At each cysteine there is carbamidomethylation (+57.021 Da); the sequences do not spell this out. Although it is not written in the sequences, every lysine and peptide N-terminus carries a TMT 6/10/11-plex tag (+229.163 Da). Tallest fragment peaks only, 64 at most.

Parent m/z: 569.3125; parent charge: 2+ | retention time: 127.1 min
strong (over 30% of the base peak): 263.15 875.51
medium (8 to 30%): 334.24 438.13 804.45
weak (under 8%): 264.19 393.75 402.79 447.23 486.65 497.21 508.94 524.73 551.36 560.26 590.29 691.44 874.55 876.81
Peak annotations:
263.15,y(2)
334.24,y(3)
447.23,y(4)
560.26,prec-18^2
590.29,b(3)
691.44,b(4)
804.45,b(5)
875.51,b(6)
First choice: CTVTIAPF (prob. 0.99)
Mods: only the fixed ones; Molecular formula: C49[13C]4H85N10[15N]O14S; Theoretical neutral mass: 1136.6103 Da; Precursor mass error: +0.2 ppm; Intensity explained: 85%; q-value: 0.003; Protein: Exosome complex uclease (PAPYR_3478, A0ABQ8UMN3); Protein positions: 70-77; Organism: Paratrimastix pyriformis; Precursor neutral mass: 1136.610 Da; Termini: one end was not made by the enzyme; Order not fixed by the main ion series: C1-V3, P7-F8

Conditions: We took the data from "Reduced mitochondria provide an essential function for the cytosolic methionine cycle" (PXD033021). Organism of origin: Paratrimastix pyriformis. Sample conditions: material: cells; tmt channels: differential centrifugation subcellular fractions (LOPIT). The protease used was trypsin. Fragmentation was carried out by CID, with Orbitrap Fusion as the instrument. Fragment tolerance: 0.5 m/z.